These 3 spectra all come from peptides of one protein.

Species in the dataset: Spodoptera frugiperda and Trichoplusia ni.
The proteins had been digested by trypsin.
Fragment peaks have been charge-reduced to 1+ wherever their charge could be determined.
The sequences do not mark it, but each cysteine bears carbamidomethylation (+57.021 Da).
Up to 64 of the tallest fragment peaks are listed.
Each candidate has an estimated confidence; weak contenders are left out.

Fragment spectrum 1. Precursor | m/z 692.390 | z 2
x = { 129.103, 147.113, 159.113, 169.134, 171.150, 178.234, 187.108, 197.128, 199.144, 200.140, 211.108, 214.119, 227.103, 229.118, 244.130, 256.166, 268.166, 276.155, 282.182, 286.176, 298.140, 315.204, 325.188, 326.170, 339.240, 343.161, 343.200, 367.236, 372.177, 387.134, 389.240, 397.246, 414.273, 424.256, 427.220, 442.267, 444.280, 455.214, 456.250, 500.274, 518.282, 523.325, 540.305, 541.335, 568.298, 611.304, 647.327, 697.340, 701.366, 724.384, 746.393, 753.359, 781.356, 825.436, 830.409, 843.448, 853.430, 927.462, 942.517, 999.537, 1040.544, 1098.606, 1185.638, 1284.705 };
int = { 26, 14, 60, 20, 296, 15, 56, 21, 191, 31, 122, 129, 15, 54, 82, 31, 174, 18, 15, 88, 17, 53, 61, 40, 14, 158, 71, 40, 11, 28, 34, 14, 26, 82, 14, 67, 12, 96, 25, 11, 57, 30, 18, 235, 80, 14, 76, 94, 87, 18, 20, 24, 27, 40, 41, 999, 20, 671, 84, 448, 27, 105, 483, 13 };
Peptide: VVSVGVPVEELEK
Match probability: 99%
Peak labels: 147.113 [y1] | 276.155 [y2] | 389.240 [y3] | 518.282 [y4] | 647.327 [y5] | 746.393 [y6] | 843.448 [y7] | 942.517 [y8] | 999.537 [y9] | 500.274 [y9^2+] | 1098.606 [y10] | 1185.638 [y11] | 1284.705 [y12] | 199.144 [b2] | 286.176 [b3] | 442.267 [b5] | 541.335 [b6] | 129.103 [y1-H2O] | 825.436 [y7-H2O] | 268.166 [b3-H2O] | 367.236 [b4-H2O] | 424.256 [b5-H2O] | 523.325 [b6-H2O] | 171.150 [a2] | 414.273 [a5] | 159.113 [int VS-CO] | 169.134 [int VP-CO] | 187.108 [int VS] | 197.128 [int VP] | 211.108 [int VE-H2O] | 229.118 [int VE] | 244.130 [int SVG] | 256.166 [int VGV] | 326.170 [int PVE] | 343.200 [int VSVG] | 372.177 [int EEL] | 455.214 [int PVEE] | 568.298 [int PVEEL] | 697.340 [int PVEELE]

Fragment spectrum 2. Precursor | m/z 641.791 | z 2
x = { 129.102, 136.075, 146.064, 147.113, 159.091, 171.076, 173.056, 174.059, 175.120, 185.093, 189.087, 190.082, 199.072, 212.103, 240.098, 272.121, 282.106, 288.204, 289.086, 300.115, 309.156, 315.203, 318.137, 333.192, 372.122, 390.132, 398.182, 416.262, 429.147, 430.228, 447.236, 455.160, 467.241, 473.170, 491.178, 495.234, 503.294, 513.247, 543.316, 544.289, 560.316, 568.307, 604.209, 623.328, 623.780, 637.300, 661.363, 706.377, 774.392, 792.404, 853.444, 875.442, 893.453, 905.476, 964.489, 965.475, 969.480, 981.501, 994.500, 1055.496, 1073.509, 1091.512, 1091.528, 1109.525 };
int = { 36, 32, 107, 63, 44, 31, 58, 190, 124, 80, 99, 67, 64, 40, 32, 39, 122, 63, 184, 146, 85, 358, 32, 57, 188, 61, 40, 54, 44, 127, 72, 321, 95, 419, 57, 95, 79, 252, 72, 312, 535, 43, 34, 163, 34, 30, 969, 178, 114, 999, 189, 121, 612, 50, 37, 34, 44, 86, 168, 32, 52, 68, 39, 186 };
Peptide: [Acetyl]-MDTTMTGSQIR
Match probability: 99%
Peak labels: 175.120 [y1] | 288.204 [y2] | 416.262 [y3] | 503.294 [y4] | 560.316 [y5] | 661.363 [y6] | 792.404 [y7] | 893.453 [y8] | 994.500 [y9] | 1109.525 [y10] | 174.059 [b1] | 289.086 [b2] | 390.132 [b3] | 491.178 [b4] | 774.392 [y7-H2O] | 875.442 [y8-H2O] | 1091.512 [y10-H2O] | 372.122 [b3-H2O] | 473.170 [b4-H2O] | 604.209 [b5-H2O] | 146.064 [a1]

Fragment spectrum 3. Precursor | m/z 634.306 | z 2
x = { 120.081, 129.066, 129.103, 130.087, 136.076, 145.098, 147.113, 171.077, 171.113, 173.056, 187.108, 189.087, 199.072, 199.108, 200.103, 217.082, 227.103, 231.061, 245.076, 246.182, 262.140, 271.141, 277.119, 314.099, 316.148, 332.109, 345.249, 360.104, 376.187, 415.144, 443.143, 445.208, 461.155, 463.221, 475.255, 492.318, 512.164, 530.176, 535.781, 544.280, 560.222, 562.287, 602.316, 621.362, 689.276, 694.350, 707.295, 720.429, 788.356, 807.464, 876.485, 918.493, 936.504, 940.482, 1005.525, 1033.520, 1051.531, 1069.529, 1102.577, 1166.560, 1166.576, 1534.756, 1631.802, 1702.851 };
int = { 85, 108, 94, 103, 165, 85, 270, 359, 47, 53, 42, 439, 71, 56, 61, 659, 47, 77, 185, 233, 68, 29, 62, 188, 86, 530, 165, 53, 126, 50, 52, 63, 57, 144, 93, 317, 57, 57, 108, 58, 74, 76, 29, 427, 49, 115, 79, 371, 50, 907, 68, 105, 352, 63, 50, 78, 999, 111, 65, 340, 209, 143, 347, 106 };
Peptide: TDDESVEFVVK
Match probability: 99%
Peak labels: 147.113 [y1] | 246.182 [y2] | 345.249 [y3] | 492.318 [y4] | 621.362 [y5] | 720.429 [y6] | 807.464 [y7] | 936.504 [y8] | 1051.531 [y9] | 1166.560 [y10] | 217.082 [b2] | 332.109 [b3] | 461.155 [b4] | 129.103 [y1-H2O] | 130.087 [y1-NH3] | 918.493 [y8-H2O] | 1033.520 [y9-H2O] | 199.072 [b2-H2O] | 314.099 [b3-H2O] | 443.143 [b4-H2O] | 530.176 [b5-H2O] | 189.087 [a2] | 187.108 [int SV] | 231.061 [int DD] | 245.076 [int DE] | 277.119 [int EF] | 316.148 [int ESV] | 360.104 [int DDE] | 376.187 [int VEF] | 463.221 [int SVEF] | 475.255 [int VEFV] | 120.081 [immonium F]

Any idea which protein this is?
Alanine--tRNA ligase (LOC113501557, A0A7E5WDQ2, Trichoplusia ni).

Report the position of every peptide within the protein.
MDTTMTGSQIR (1-11), TDDESVEFVVK (553-563), VVSVGVPVEELEK (696-708).

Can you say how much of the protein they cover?
35 of 966 amino acid residues (4%).